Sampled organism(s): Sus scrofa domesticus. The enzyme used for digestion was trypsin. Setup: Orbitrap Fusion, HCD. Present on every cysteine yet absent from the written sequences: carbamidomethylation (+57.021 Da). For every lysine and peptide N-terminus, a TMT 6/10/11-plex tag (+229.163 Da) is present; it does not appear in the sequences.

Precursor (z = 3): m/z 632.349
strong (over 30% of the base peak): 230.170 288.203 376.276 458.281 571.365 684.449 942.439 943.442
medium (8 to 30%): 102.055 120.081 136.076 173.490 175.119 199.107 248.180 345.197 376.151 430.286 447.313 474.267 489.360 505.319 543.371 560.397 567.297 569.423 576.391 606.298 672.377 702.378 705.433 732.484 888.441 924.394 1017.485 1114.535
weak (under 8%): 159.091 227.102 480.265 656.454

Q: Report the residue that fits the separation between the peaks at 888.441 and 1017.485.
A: With a residue mass of 129.043, glutamate (E) matches the gap of 129.044.

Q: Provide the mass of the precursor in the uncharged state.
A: 1894.025 Da, from (m/z − 1.00728) × 3.

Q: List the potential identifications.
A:
  DILIPPEGELDADLR	0.99

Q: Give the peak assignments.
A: 175.119 is y1+, 288.203 is y2+, 474.267 is y4+, 702.378 is y6+, 888.441 is y8+, 1017.485 is y9+, 1114.535 is y10+, 606.298 is y11++, 345.197 is b1+, 458.281 is b2+, 571.365 is b3+, 684.449 is b4+, 430.286 is a2+, 543.371 is a3+, 656.454 is a4+, 199.107 is internal PE-CO, 227.102 is internal PE, 102.055 is immonium E, 230.170 is whole tag
Looks chimeric with: SYSPYDMLESIK (3+, m/z 631.00): 376.276 is y1+, 480.265 is b2+, 489.360 is y2+, 567.297 is b3+, 576.391 is y3+, 705.433 is y4+, 942.439 is b6+